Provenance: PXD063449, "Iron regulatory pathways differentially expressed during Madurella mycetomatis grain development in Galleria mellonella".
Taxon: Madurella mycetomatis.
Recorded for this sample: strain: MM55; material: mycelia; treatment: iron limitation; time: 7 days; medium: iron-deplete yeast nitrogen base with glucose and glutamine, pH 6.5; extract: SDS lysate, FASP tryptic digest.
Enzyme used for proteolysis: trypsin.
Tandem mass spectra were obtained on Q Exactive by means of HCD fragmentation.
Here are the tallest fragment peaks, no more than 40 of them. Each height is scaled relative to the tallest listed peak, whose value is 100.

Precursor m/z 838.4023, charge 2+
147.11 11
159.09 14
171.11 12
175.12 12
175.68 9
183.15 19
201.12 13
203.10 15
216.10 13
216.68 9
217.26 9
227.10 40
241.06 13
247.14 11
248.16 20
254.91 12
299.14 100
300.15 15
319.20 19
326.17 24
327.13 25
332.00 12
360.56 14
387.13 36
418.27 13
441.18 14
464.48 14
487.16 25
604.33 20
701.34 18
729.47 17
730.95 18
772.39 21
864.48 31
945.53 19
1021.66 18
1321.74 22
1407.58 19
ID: YYC[Carbamidomethyl]PEVFLDAVATK - very strong, 99%
Theoretical neutral mass: 1674.7963 Da
Precursor mass error: -3.8 ppm
Explained intensity: 48%
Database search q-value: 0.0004
Protein match: dynamin GTPase (MMYC01_204436, A0A175W5Q6)
Residues: 810-823
Observed mass: 1674.790 Da
What each peak is: {"147.11": "y(1)", "248.16": "y(2)", "319.20": "y(3)", "418.27": "y(4)", "604.33": "y(6)", "864.48": "y(8)", "327.13": "b(2)", "487.16": "b(3)", "945.53": "y(9)-H2O", "299.14": "a(2)", "300.15": "int LDA", "326.17": "int PEV", "387.13": "int C[Carbamidomethyl]PE"}